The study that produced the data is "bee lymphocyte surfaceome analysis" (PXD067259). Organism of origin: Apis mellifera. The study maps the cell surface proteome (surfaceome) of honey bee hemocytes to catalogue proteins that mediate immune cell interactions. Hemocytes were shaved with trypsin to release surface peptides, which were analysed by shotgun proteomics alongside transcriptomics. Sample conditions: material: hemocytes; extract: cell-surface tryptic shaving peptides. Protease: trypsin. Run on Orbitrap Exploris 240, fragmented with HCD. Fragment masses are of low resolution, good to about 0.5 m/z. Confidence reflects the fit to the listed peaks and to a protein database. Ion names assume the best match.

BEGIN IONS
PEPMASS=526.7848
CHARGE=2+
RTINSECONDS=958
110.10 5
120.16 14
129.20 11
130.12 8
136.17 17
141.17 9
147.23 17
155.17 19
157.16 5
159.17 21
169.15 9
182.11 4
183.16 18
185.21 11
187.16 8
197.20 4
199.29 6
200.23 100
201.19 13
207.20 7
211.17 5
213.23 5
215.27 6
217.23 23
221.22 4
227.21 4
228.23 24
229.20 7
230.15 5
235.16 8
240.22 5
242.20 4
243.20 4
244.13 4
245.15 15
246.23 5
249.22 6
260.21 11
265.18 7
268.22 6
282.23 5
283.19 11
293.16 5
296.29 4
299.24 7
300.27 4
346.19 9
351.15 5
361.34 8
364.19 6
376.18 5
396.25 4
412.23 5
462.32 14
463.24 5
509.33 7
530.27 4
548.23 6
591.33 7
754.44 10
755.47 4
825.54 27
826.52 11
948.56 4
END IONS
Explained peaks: 147.23: y1 +K, 260.21: y2 +L, 361.34: y3 +T, 296.29: y5++ +ET, 754.44: y6 +Y, 825.54: y7 +A, 228.23: b2 +NI, 299.24: b3 +A, 129.20: y1-H2O, 242.20: y2-H2O, 243.20: y2-NH3, 211.17: b2-NH3, 282.23: b3-NH3, 200.23: a2, 462.32: y4 or b4, 136.17: imm Y, 755.47: y6 isotope, 826.52: y7 isotope
Top candidate: NIAYETTLK
Estimated probability: 99%
Modified residues: none | Elemental formula: C47H77N11O16 | Calculated mass: 1051.5550 Da | Backbone bonds with an ion: 6 of 8 | Species: Apis mellifera | Observed mass: 1051.555 Da | Residues whose order the peaks leave open: N1-I2, E5-T6